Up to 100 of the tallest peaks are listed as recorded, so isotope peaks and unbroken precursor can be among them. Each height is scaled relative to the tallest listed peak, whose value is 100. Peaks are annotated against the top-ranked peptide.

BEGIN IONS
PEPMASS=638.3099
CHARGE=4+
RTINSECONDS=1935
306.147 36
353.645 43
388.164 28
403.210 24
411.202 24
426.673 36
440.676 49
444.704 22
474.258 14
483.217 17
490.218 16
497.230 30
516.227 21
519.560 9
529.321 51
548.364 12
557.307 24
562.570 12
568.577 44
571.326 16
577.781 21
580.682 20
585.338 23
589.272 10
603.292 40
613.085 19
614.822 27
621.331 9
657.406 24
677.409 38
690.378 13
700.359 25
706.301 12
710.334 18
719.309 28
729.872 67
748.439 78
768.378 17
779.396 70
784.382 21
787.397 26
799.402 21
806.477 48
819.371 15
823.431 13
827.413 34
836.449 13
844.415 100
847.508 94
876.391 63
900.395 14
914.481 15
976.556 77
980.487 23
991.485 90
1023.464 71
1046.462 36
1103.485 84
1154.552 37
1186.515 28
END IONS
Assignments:
| m/z | ion |
|---|---|
| 548.364 | y4 |
| 677.409 | y5 |
| 748.439 | y6 |
| 847.508 | y7 |
| 976.556 | y8 |
| 557.307 | y9++ |
| 614.822 | y10++ |
| 729.872 | y12++ |
| 779.396 | y13++ |
| 980.487 | y16++ |
| 490.218 | b5 |
| 706.301 | b7 |
| 353.645 | b7++ |
| 440.676 | b8++ |
| 719.309 | b13++ |
| 568.577 | b15+++ |
| 827.413 | y14-NH3++ |
Leading candidate: HGSAHTDC[+71.0371]IVTEDHEVAELFLR - probable, 90%
Calculated mass: 2549.1969 Da
Precursor error: +5.3 ppm
Matched intensity: 37%
Backbone bonds with an ion: 13 of 21
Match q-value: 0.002

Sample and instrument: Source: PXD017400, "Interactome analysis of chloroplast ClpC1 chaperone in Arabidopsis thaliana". The sample derives from Arabidopsis thaliana. Sample details: material: rosette leaf, StrepTactin affinity eluate. Digestion enzyme: trypsin. Spectrometer: Q Exactive.